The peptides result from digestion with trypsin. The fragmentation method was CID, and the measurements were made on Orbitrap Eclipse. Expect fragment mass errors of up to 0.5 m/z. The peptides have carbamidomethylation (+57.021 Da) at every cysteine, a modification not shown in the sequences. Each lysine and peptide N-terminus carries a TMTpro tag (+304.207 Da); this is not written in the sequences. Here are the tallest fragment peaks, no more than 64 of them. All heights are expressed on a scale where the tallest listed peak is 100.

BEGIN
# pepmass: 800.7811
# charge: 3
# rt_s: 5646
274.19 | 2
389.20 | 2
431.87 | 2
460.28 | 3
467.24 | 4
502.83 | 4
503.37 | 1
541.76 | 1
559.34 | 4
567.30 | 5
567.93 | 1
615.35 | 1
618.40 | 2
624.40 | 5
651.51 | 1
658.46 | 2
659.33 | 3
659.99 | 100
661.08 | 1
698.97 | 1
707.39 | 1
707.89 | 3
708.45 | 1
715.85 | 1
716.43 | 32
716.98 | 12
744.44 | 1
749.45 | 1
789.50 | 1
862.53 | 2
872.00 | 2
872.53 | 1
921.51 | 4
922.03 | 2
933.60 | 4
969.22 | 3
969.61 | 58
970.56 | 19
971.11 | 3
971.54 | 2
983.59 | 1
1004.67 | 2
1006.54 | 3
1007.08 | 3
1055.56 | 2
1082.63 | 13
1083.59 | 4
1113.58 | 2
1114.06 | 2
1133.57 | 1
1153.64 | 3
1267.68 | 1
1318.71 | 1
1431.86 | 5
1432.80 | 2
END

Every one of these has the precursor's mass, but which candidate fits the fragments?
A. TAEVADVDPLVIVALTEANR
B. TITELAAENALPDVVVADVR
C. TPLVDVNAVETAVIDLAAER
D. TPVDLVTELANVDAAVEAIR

(B)
The b and y ion matches total 0 for A, 19 for B, 3 for C and 3 for D.

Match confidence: 0.99
Explained peaks: b10^2 (659.99), y9 (969.61), b11^2 (716.43), y9+i (970.56), y10 (1082.63), b8^2 (567.30), b11 (1431.86), b9^2 (624.40), b7^2 (502.83), y10+i (1083.59), b6 (933.60), y5 (559.34), b15^2 (921.51), b16^2 (971.11), y11 (1153.64), y4 (460.28), b17^2 (1006.54), b7 (1004.67), b14^2 (872.00), b5 (862.53), b11+i (1432.80), y12 (1267.68), b10 (1318.71)